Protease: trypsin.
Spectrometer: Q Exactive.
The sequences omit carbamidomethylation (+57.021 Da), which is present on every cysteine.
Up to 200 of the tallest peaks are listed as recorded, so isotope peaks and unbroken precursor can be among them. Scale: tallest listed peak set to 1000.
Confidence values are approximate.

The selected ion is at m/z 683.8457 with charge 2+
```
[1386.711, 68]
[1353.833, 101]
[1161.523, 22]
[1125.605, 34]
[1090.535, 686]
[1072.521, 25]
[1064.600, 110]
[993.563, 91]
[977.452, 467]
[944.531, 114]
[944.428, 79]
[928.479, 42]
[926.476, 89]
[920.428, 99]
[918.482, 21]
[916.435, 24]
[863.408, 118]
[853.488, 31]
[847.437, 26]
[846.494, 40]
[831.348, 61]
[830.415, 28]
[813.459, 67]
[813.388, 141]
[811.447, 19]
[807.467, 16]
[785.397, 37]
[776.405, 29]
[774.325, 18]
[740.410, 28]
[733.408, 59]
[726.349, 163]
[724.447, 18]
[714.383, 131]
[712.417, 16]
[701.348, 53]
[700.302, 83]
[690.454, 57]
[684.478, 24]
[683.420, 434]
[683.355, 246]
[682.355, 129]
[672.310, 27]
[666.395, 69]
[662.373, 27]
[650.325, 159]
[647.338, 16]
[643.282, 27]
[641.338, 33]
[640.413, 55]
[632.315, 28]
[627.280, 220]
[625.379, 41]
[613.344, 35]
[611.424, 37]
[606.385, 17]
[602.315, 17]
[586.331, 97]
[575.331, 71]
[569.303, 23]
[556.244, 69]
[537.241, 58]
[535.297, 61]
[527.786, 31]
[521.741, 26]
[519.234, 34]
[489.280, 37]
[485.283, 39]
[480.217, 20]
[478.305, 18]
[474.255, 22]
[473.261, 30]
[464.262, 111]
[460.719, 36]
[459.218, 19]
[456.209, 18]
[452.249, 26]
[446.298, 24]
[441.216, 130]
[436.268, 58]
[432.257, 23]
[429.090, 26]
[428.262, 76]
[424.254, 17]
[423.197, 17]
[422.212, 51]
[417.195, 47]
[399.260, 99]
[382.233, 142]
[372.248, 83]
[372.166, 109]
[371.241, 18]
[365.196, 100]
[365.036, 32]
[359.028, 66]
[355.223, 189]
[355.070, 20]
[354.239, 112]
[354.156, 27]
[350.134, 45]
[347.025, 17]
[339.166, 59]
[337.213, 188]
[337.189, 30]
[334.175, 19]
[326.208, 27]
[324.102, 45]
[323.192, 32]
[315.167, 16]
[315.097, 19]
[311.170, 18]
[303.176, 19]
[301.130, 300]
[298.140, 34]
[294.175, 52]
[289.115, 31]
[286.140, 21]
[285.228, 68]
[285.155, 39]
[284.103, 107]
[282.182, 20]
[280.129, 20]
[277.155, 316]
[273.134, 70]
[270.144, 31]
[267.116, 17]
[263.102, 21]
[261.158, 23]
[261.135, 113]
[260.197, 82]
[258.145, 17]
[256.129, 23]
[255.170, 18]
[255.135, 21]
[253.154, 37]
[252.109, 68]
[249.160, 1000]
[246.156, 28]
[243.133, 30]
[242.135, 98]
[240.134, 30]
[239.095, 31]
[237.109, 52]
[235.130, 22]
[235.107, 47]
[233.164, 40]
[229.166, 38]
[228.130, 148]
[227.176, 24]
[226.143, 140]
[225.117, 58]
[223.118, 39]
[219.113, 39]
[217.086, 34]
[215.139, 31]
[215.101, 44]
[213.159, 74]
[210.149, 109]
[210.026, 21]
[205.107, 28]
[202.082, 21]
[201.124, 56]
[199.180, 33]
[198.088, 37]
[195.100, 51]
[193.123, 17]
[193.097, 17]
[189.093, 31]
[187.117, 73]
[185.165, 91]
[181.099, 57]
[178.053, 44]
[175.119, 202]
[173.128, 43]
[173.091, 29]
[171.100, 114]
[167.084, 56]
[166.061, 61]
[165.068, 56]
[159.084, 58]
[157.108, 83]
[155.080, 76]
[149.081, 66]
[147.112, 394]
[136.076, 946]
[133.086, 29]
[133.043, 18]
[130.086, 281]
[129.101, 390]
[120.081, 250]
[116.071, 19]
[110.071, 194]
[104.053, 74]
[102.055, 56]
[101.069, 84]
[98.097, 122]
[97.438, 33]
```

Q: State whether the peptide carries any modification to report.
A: None to report.

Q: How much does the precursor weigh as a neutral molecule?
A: Take the m/z, subtract 1.00728, multiply what remains by 2, and you get 1365.677 Da.

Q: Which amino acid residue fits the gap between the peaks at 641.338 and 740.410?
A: Between the peaks lies a gap of 99.072, matching valine (V), for which the residue mass is 99.068.

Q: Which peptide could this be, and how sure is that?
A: YILGGHVADYMK
Chance of being right: 0.99
Competing matches: -

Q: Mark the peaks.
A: y1 147.112 | y3 441.216 | y4 556.244 | y5 627.280 | y6 726.349 | y7 863.408 | y8 920.428 | y8²⁺ 460.719 | y9 977.452 | y10 1090.535 | y11²⁺ 602.315 | b2 277.155 | b6 641.338 | b7 740.410 | b8 811.447 | b9 926.476 | y1-H2O 129.101 | y1-NH3 130.086 | y10-H2O 1072.521 | a2 249.160 | a6 613.344 | a7 712.417 | IL-CO internal 199.180 | IL internal 227.176 | GGH internal 252.109 | VAD internal 286.140 | ADY internal 350.134 | LGGH internal 365.196 | HVAD internal 423.197 | Imm-M 104.053 | Imm-H 110.071 | Imm-Y 136.076
Likely co-fragmented peptide: YHAFLASESVIK, charge 2, m/z 682.86; its peaks: y2 260.197 | b2 301.130 | b3 372.166 | y4 446.298 | b4 519.234 | b5 632.315 | y6 662.373 | y7 733.408 | y8 846.494 | y9 993.563 | y10 1064.600